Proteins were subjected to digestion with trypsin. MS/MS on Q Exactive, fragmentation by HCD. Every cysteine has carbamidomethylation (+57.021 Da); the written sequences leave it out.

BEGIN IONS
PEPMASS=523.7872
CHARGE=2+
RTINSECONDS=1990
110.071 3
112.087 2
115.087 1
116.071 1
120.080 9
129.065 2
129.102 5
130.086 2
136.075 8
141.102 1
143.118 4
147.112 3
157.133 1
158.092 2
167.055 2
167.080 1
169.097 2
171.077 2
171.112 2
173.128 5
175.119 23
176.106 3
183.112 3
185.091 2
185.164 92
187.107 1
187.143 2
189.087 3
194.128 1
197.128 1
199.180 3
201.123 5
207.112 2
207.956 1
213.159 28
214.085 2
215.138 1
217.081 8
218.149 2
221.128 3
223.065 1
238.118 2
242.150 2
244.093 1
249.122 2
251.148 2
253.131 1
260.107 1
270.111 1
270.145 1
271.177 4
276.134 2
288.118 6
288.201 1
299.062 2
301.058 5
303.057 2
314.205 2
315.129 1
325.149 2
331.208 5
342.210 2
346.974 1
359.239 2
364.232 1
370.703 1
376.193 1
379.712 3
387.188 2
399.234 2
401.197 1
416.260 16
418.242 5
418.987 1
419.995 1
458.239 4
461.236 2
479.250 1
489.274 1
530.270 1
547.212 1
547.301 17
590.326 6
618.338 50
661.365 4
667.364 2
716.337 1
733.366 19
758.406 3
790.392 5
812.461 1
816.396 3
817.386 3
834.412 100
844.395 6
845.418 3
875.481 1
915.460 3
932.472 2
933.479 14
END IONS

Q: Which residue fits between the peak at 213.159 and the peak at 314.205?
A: A gap of 101.046 fits threonine (T), residue mass 101.048.

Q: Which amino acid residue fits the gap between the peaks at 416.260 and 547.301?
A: Gap 131.041: methionine (M), residue mass 131.040.

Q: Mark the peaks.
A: 175.119 -> y1; 288.201 -> y2; 359.239 -> y3; 416.260 -> y4; 547.301 -> y5; 618.338 -> y6; 733.366 -> y7; 834.412 -> y8; 933.479 -> y9; 213.159 -> b2; 314.205 -> b3; 158.092 -> y1-NH3; 271.177 -> y2-NH3; 342.210 -> y3-NH3; 399.234 -> y4-NH3; 530.270 -> y5-NH3; 716.337 -> y7-NH3; 816.396 -> y8-H2O; 817.386 -> y8-NH3; 458.239 -> y9-H2O++; 185.164 -> a2; 129.065 -> internal-GA; 173.128 -> internal-VT-CO; 183.112 -> internal-VT-H2O; 189.087 -> internal-TD-CO; 201.123 -> internal-VT; 217.081 -> internal-TD; 242.150 -> internal-GAL; 260.107 -> internal-AMG; 288.118 -> internal-TDA; 387.188 -> internal-VTDA; 112.087 -> imm(R-NH3)

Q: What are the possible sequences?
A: IVTDAMGALR 99%

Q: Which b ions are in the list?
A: b2 and b3.

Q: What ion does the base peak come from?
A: The m/z 834.412 peak is y8, meaning the last 8 residues (TDAMGALR), charge 1+.